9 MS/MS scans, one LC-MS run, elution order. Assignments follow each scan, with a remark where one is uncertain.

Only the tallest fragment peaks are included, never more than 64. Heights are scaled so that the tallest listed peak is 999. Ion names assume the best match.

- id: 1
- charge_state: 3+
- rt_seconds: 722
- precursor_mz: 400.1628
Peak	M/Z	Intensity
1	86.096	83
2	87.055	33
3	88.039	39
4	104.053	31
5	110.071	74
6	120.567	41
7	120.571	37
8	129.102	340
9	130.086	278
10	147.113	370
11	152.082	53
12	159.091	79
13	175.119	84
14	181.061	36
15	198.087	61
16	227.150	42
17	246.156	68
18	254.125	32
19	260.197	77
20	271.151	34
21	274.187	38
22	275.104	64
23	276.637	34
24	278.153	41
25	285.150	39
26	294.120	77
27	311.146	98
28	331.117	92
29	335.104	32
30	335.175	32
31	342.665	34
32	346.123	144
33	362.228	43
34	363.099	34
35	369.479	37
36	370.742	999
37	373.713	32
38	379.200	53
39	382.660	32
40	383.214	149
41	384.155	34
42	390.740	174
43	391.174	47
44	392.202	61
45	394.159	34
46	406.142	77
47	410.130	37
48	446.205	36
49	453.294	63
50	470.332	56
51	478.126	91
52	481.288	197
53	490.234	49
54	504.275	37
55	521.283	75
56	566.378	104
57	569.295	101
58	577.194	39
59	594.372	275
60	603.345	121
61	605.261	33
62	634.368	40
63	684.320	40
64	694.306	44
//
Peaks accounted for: 147.113 y_1 +K, 278.153 y_2 +M, 379.200 y_3 +T, 478.126 b_4, 577.194 b_5 +V, 346.123 b_6²⁺ +N, 129.102 y_1-H2O, 130.086 y_1-NH3, 490.234 y_4-H2O, 605.261 y_5-NH3, 311.146 a_3, 394.159 parent-H2O³⁺, 87.055 immonium N, 104.053 immonium M, 110.071 immonium H
Sequence: SNHDVNETMK with an aluminium ion in place of three protons (+23.958 Da) (unlocalised)
Match probability: 0.90
Alternative assignments: none found
Species: Caenorhabditis elegans

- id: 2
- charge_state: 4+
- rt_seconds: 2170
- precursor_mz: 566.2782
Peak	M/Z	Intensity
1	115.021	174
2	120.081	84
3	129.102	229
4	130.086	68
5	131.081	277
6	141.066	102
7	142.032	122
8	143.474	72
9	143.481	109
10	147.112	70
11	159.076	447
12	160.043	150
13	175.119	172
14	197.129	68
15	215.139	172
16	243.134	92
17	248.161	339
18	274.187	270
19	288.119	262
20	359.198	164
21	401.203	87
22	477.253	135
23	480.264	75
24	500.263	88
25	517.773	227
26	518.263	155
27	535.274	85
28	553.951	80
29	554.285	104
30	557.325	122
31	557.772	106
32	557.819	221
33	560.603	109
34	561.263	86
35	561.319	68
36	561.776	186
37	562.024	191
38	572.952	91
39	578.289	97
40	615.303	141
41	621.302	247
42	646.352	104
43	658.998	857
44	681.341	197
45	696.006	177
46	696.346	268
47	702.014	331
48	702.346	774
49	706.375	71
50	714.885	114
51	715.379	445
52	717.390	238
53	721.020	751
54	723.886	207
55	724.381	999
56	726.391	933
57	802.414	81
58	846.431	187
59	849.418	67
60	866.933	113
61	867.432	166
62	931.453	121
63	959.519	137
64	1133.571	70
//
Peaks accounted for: nothing assigned
Sequence: unknown

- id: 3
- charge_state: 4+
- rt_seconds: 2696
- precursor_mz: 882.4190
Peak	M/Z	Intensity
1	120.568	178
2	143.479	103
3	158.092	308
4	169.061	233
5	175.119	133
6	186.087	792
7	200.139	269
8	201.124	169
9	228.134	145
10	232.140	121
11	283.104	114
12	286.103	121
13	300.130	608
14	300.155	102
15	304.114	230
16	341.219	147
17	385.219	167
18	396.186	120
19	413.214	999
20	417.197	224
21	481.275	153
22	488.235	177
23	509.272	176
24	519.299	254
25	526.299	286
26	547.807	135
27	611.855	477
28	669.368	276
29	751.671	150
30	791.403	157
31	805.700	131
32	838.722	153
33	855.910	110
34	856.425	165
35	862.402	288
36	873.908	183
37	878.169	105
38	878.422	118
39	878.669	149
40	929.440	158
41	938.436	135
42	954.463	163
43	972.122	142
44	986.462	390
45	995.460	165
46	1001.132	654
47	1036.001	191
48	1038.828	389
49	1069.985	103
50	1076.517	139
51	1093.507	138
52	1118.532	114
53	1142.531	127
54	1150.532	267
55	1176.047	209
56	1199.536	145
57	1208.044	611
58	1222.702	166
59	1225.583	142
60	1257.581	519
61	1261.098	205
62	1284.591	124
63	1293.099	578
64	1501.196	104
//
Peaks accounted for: 175.119 y_1 +R, 519.299 y_10²⁺, 1222.702 y_11 +K(+57.02), 611.855 y_11²⁺, 669.368 y_12²⁺ +D, 791.403 y_14²⁺ +ED, 929.440 y_16²⁺ +M(+15.99)E, 986.462 y_17²⁺ +N, 1036.001 y_18²⁺ +V, 1093.507 y_19²⁺ +D, 1150.532 y_20²⁺ +N, 1208.044 y_21²⁺ +D, 805.700 y_21³⁺, 1257.581 y_22²⁺ +V, 838.722 y_22³⁺, 1293.099 y_23²⁺ +A, 862.402 y_23³⁺, 938.436 y_25³⁺ +DI, 972.122 y_26³⁺ +T, 1501.196 y_27²⁺ +S, 1001.132 y_27³⁺, 1038.828 y_28³⁺ +I, 1076.517 y_29³⁺ +L, 186.087 b_2 +NA, 300.130 b_3 +N, 413.214 b_4 +L, 526.299 b_5 +I, 995.460 b_27³⁺, 385.219 y_7-NH3²⁺, 954.463 y_17-CH4SO²⁺, 1118.532 y_20-CH4SO²⁺, 1176.047 y_21-CH4SO²⁺, 1199.536 y_21-NH3²⁺, 1225.583 y_22-CH4SO²⁺, 1261.098 y_23-CH4SO²⁺, 1284.591 y_23-NH3²⁺, 169.061 b_2-NH3, 283.104 b_3-NH3, 396.186 b_4-NH3, 509.272 b_5-NH3, 158.092 a_2, 878.169 parent-NH3⁴⁺, 200.139 internal-NL-CO, 201.124 internal-IS, 228.134 internal-NL, 286.103 internal-STD-H2O, 300.155 internal-DIA, 304.114 internal-STD, 341.219 internal-NLI, 417.197 internal-ISTD, 878.422 parent-NH3⁴⁺+i, 878.669 parent-NH3⁴⁺+2i
Sequence: NANLISTDIAVDNDVNM(+15.99)EEDDK(+57.02)PGPSRPATVR
Match probability: 0.55
Alternative assignments: something unlisted (0.45)

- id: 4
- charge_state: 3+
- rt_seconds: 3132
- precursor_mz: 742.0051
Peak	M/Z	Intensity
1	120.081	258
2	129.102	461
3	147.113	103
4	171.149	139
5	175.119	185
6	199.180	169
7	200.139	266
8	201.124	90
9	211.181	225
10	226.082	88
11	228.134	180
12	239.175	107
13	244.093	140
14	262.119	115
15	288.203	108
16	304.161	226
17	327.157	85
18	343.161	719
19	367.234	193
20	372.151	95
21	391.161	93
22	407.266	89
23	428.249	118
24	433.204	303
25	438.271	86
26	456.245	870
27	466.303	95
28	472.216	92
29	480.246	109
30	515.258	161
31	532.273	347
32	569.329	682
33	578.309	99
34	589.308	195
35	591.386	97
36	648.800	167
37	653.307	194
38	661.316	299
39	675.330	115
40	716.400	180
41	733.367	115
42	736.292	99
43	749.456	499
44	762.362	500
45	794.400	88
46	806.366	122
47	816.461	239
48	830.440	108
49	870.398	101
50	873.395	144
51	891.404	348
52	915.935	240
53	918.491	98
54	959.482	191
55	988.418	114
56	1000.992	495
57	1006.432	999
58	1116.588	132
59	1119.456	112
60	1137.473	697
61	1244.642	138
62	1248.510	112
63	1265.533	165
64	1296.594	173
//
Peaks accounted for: 175.119 y_1 +R, 304.161 y_2 +E, 433.204 y_3 +E, 532.273 y_4 +V, 661.316 y_5 +E, 762.362 y_6 +T, 891.404 y_7 +E, 1006.432 y_8 +D, 1137.473 y_9 +M, 1265.533 y_10 +Q, 228.134 b_2 +(+57.02)-VA, 343.161 b_3 +D, 456.245 b_4 +I, 569.329 b_5 +L, 716.400 b_6 +F, 830.440 b_7 +N, 959.482 b_8 +E, 873.395 y_7-H2O, 988.418 y_8-H2O, 1119.456 y_9-H2O, 1248.510 y_10-NH3, 129.102 a_1, 200.139 a_2, 428.249 a_4, 226.082 internal-NE-H2O, 244.093 internal-NE, 262.119 internal-FN, 372.151 internal-NEQ, 391.161 internal-FNE, 120.081 immonium F
Sequence: (+57.02)-VADILFNEQMDETEVEER
Match probability: 0.75
Alternative assignments: something unlisted (0.25)

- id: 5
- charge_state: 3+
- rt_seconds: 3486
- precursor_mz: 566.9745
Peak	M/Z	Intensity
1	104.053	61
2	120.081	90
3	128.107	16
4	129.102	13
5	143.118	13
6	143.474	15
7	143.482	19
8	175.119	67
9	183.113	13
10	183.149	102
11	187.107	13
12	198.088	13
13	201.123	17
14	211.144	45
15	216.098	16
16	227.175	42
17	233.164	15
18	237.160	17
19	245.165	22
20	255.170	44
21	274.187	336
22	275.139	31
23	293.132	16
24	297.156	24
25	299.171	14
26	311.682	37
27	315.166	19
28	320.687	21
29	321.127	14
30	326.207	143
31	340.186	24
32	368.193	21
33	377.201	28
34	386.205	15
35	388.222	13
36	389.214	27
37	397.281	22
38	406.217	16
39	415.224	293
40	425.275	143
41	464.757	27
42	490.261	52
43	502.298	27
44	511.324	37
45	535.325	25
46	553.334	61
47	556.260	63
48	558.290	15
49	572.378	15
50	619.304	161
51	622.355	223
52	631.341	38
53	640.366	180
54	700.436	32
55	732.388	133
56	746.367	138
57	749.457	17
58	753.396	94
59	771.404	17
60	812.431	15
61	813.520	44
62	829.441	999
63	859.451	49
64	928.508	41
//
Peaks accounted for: 175.119 y_1 +R, 274.187 y_2 +V, 389.214 y_3 +D, 490.261 y_4 +T, 619.304 y_5 +E, 732.388 y_6 +L, 829.441 y_7 +P, 415.224 y_7²⁺, 928.508 y_8 +V, 464.757 y_8²⁺, 255.170 b_2 +(+42.01)-LV, 326.207 b_3 +A, 425.275 b_4 +V, 553.334 b_5 +Q, 640.366 b_6 +S, 771.404 b_7 +M, 406.217 y_7-H2O²⁺, 237.160 b_2-H2O, 535.325 b_5-H2O, 622.355 b_6-H2O, 753.396 b_7-H2O, 128.107 a_1, 227.175 a_2, 397.281 a_4, 183.149 internal-PL-CO, 198.088 internal-QS-H2O, 211.144 internal-PL, 216.098 internal-QS, 297.156 internal-VQS-H2O, 299.171 internal-AVQ, 315.166 internal-VQS, 340.186 internal-PLE, 386.205 internal-AVQS, 556.260 internal-PLETD, 104.053 immonium M
Sequence: (+42.01)-LVAVQSMVPLETDVR
Match probability: 0.85
Alternative assignments: something unlisted (0.15)
PTMs: acetylation on the N-terminus
Species: Caenorhabditis elegans

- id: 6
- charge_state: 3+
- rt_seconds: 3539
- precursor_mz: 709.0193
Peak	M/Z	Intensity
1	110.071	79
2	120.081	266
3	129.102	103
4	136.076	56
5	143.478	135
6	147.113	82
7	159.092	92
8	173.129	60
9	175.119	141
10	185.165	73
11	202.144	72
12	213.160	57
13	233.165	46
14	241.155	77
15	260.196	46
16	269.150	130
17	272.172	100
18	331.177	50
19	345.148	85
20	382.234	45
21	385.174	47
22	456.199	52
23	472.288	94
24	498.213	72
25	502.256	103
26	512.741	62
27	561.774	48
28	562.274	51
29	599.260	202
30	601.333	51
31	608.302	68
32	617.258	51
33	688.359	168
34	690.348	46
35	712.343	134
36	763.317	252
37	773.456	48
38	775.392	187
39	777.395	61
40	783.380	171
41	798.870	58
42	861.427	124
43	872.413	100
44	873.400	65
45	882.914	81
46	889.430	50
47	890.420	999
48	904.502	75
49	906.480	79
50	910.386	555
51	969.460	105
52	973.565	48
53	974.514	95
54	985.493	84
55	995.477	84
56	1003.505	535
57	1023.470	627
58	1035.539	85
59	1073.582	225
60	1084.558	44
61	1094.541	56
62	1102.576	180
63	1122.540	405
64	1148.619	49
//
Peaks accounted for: 175.119 y_1 +R, 272.172 y_2 +P, 472.288 y_4 +SL, 601.333 y_5 +E, 688.359 y_6 +S, 775.392 y_7 +S, 890.420 y_8 +N(+0.98), 1003.505 y_9 +L, 502.256 y_9²⁺, 1102.576 y_10 +V, 763.317 b_6, 910.386 b_7 +F, 1023.470 b_8 +I, 1122.540 b_9 +V, 561.774 b_9²⁺, 872.413 y_8-H2O, 873.400 y_8-NH3, 985.493 y_9-H2O, 1084.558 y_10-H2O, 995.477 a_8, 1094.541 a_9, 185.165 internal-IV-CO, 213.160 internal-IV, 120.081 immonium F, 159.092 immonium W, 562.274 b_9²⁺+i
Sequence: RSWMSDFIVLN(+0.98)SSESLPR
Match probability: 0.99
Alternative assignments: none found
PTMs: deamidation on N11
Species: Caenorhabditis elegans

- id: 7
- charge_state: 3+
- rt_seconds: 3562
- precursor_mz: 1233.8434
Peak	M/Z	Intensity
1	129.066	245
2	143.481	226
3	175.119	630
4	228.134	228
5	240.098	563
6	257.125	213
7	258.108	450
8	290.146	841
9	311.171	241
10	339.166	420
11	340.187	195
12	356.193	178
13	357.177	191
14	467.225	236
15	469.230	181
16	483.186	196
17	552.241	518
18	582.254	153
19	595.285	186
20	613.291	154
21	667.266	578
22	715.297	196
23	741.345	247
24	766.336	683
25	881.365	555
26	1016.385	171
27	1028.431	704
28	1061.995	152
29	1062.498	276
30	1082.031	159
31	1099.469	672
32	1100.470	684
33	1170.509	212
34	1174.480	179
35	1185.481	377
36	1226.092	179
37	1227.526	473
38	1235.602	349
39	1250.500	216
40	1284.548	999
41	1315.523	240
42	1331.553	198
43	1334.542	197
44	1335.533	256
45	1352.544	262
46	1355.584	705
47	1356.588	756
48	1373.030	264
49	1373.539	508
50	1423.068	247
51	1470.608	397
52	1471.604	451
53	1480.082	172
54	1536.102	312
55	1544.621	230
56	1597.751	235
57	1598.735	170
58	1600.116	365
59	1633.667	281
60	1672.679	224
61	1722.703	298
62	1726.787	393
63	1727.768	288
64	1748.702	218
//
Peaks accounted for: 175.119 y_1 +R, 290.146 y_2 +D, 552.241 y_4 +FD, 667.266 y_5 +D, 766.336 y_6 +V, 881.365 y_7 +D, 1028.431 y_8 +F, 1099.469 y_9 +A, 1170.509 y_10 +A, 1227.526 y_11 +G, 1284.548 y_12 +G, 1355.584 y_13 +A, 1470.608 y_14 +D, 1633.667 y_15 +Y, 1748.702 y_16 +D, 1174.480 y_21²⁺, 1315.523 y_23²⁺ +ME(+21.98), 1373.030 y_24²⁺ +D, 1480.082 y_26²⁺ +DV, 258.108 b_2 +EQ, 357.177 b_3 +V, 613.291 b_5 +QQ, 741.345 b_6 +Q, 1352.544 b_11, 240.098 b_2-H2O, 339.166 b_3-H2O, 467.225 b_4-H2O, 595.285 b_5-H2O, 129.066 internal-AG, 228.134 internal-QV, 257.125 internal-QQ, 340.187 internal-PIE, 356.193 internal-QVQ, 469.230 internal-PIEE, 715.297 internal-PIEEMD, 1100.470 y_9+i, 1356.588 y_13+i, 1373.539 y_24²⁺+i, 1471.604 y_14+i
Sequence: EQVQQQDVDMEPIEEMDYDAGGAAFDVDFDDR and a sodium ion in place of a proton (+21.982 Da), position not fixed by the fragments
Match probability: 0.90
Alternative assignments: none found
Species: Caenorhabditis elegans

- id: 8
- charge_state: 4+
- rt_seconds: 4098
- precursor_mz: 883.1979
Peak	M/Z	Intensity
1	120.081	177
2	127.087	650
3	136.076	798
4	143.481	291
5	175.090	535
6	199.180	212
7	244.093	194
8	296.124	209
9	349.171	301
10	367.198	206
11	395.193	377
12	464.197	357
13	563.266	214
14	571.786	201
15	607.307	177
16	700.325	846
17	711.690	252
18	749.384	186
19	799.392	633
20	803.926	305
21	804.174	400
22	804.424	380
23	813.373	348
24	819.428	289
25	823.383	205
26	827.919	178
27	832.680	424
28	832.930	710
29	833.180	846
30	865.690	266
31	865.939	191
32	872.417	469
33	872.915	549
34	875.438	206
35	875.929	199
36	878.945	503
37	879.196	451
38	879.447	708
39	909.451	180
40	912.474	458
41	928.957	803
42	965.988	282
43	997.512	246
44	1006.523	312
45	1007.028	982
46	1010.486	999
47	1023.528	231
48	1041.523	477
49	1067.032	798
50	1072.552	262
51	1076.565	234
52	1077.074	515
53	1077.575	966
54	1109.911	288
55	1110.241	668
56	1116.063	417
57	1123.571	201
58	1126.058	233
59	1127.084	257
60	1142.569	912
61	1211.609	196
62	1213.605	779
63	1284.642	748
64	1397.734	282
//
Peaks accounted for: 349.171 y_3 +SDK, 175.090 y_3²⁺, 464.197 y_4 +D, 563.266 y_5 +V, 700.325 y_6 +H, 799.392 y_7 +V, 912.474 y_8 +L, 1041.523 y_9 +E, 1142.569 y_10 +T, 571.786 y_10²⁺, 1213.605 y_11 +A, 607.307 y_11²⁺, 1284.642 y_12 +A, 1397.734 y_13 +L, 1072.552 y_19²⁺, 803.926 y_29⁴⁺, 1109.911 y_30³⁺ +N(+0.98), 832.680 y_30⁴⁺, 872.417 b_16²⁺, 928.957 b_17²⁺ +I, 1010.486 b_18²⁺ +Y, 1067.032 b_19²⁺ +L, 711.690 b_19³⁺, 1123.571 b_20²⁺ +L, 749.384 b_20³⁺, 878.945 parent-NH3⁴⁺, 136.076 immonium Y, 804.174 y_29⁴⁺+i, 804.424 y_29⁴⁺+2i, 832.930 y_30⁴⁺+i, 833.180 y_30⁴⁺+2i, 872.915 b_16²⁺+i, 879.196 parent-NH3⁴⁺+i, 879.447 parent-NH3⁴⁺+2i, 1110.241 y_30³⁺+i
Sequence: AMN(+0.98)GVTEKDRPSVEEVIYLLAATELVHVDSDK
Match probability: 0.90
Alternative assignments: none found
PTMs: deamidation on N3
Species: Caenorhabditis elegans

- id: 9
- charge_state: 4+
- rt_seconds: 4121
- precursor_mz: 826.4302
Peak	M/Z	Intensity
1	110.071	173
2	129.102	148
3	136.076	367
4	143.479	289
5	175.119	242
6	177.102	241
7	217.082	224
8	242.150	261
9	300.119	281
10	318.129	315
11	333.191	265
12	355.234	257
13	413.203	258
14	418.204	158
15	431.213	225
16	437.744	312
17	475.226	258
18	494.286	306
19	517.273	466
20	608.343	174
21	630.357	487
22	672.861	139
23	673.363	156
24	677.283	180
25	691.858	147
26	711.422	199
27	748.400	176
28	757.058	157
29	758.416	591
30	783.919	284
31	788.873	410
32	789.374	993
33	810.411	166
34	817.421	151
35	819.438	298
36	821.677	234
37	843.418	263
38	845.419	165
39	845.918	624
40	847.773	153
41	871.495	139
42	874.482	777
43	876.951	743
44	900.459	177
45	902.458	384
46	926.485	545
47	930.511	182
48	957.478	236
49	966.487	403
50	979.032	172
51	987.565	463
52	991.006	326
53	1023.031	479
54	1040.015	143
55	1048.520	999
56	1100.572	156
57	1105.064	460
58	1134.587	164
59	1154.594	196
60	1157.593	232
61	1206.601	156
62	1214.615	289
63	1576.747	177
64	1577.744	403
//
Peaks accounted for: 175.119 y_1 +R, 418.204 y_3 +QD, 517.273 y_4 +V, 630.357 y_5 +I, 758.416 y_6 +Q, 871.495 y_7 +L, 843.418 y_14²⁺, 1157.593 b_11, 110.071 immonium H
Sequence: MGETVRPSSIVSFLLHIANENNLQIVQDR, carrying a sodium ion in place of a proton (+21.982 Da) at an undetermined site
Match probability: 0.40
Alternative assignments: something unlisted (0.60)

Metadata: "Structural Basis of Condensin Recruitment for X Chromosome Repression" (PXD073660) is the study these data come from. Material from Caenorhabditis elegans was analysed. Conditions of this sample: treatment: BS3 cross-linking; dose: 0.5 mM BS3; extract: in-gel trypsin digest of cross-linked bands. The sample was digested using trypsin. Measured on Orbitrap Ascend.